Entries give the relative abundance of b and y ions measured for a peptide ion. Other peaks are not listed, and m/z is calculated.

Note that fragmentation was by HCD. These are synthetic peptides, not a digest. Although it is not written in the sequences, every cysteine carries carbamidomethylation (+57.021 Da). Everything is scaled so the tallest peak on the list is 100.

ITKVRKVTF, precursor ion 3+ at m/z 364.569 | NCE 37
166.0863	89	y1
215.1390	6	b2
267.1339	53	y2
439.2845	7	y7++
489.8084	15	y8++
650.3984	24	y5
749.4669	100	y6
877.5618	12	y7

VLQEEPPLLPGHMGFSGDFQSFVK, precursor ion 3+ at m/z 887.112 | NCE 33
147.1128	14	y1
197.1284	2	y3++
213.1598	32	b2
246.1812	14	y2
341.2183	34	b3
470.2609	19	b4
480.2816	18	y4
581.2824	4	y10++
599.3035	10	b5
608.3402	5	y5
743.8428	9	y13++
755.4086	17	y6
772.3536	5	y14++
820.8799	56	y15++
877.4219	17	y16++
895.4507	2	b17++
906.4931	2	b8
927.4570	8	y8
933.9640	2	y17++
982.4904	14	y18++
1014.4891	14	y9
1019.5771	3	b9
1031.0167	100	y19++
1095.5381	3	y20++
1160.0593	4	y21++
1218.5790	25	y11
1224.0886	2	y22++
1349.6195	16	y12
1486.6783	5	y13
1543.6998	5	y14
1640.7526	43	y15
1753.8367	2	y16

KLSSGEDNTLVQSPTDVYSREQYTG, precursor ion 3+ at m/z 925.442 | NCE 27
177.0870	56	y2
340.1503	32	y3
466.7196	18	b9++
523.2617	18	b10++
572.7958	28	b11++
680.3412	40	b13++
708.3255	85	y12++
751.8416	21	y13++
753.3526	21	y6
831.3843	18	b8
840.3846	52	y7
932.4319	69	b9
1003.4479	91	y8
1045.5160	100	b10
1089.5374	23	b20++
1102.5164	29	y9
1144.5845	91	b11
1217.5433	25	y10
1218.0879	61	b22++
1272.6431	25	b12
1299.6195	36	b23++
1318.5909	17	y11
1359.6750	34	b13
1415.6438	67	y12

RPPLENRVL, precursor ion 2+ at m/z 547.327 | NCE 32
132.1019	8	y1
231.1703	5	y2
254.1611	14	b2
387.2714	3	y3
420.7505	10	y7++
432.2459	66	b7++
464.2980	11	b4
469.2769	56	y8++
481.7802	21	b8++
501.3144	38	y4
593.3406	46	b5
630.3569	5	y5
707.3835	11	b6
743.4410	4	y6
840.4938	40	y7
937.5466	100	y8

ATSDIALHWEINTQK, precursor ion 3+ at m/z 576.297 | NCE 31
147.1128	15	y1
173.0921	35	b2
275.1714	6	y2
375.1510	4	b4
376.2191	9	y3
488.2351	2	b5
490.2620	12	y4
528.2671	36	y8++
559.2722	3	b6
584.8091	13	y9++
603.3461	11	y5
619.3142	2	b11++
620.3276	40	y10++
676.8697	35	y11++
732.3887	19	y6
734.3832	33	y12++
777.8992	100	y13++
828.4230	16	y14++
918.4680	42	y7
1055.5269	32	y8
1168.6110	9	y9
1239.6481	5	y10